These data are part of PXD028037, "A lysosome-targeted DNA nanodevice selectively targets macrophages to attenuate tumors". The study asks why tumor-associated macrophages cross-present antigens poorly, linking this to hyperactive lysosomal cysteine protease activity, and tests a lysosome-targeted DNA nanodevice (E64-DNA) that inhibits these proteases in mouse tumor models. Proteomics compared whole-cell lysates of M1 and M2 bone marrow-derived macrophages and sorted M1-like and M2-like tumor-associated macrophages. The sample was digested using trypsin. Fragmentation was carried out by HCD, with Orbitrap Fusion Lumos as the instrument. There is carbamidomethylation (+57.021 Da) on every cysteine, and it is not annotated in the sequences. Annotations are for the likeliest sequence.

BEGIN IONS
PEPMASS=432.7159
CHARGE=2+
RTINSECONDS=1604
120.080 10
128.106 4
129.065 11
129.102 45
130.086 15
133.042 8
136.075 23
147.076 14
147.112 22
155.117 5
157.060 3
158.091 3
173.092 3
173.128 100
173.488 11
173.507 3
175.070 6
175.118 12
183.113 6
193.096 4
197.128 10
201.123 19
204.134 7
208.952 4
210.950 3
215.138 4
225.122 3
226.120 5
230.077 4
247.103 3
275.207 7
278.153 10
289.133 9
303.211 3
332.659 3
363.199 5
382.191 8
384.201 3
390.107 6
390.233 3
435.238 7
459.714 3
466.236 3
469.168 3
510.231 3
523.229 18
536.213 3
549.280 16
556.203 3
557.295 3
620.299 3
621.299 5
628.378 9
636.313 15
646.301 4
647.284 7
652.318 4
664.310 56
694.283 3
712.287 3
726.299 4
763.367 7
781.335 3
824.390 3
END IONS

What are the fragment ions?
147.11 y1+ +K | 275.21 y2+ +K | 435.24 y3+ +C | 549.28 y4+ +N | 664.31 y5+ +D | 332.66 y5++ | 763.37 y6+ +V | 382.19 y6++ | 201.12 b2+ +TV | 129.10 y1-H2O+ | 130.09 y1-NH3+ | 646.30 y5-H2O+ | 647.28 y5-NH3+ | 183.11 b2-H2O+ | 173.13 a2+ | 230.08 int(DN) | 289.13 int(CK) | 390.11 int(DNC) | 133.04 immonium C(cam)

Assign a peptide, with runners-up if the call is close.
TVDNCKK
Confidence: 99%
Other candidates: none close

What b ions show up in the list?
b2.